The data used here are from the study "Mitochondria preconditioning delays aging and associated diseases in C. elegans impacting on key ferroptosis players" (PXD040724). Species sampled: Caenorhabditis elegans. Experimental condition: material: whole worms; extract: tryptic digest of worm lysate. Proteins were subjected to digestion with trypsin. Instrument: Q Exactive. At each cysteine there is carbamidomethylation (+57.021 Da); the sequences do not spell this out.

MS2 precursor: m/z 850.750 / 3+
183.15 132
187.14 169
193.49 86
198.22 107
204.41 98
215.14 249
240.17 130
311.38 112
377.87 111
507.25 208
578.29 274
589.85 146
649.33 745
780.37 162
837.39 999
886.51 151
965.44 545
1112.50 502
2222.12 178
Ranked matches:
1) TLLSFGGWSFGTALFQGMAASSASR	0.90
Mods: none
Calculated mass: 2549.2373 Da
Matched intensity: 75%
Bond coverage: 8 of 24
Protein's organism: Caenorhabditis elegans
Neutral mass: 2549.228 Da
Annotation: 507.25: y5; 578.29: y6; 649.33: y7; 780.37: y8; 837.39: y9; 965.44: y10; 1112.50: y11; 215.14: b2; 187.14: a2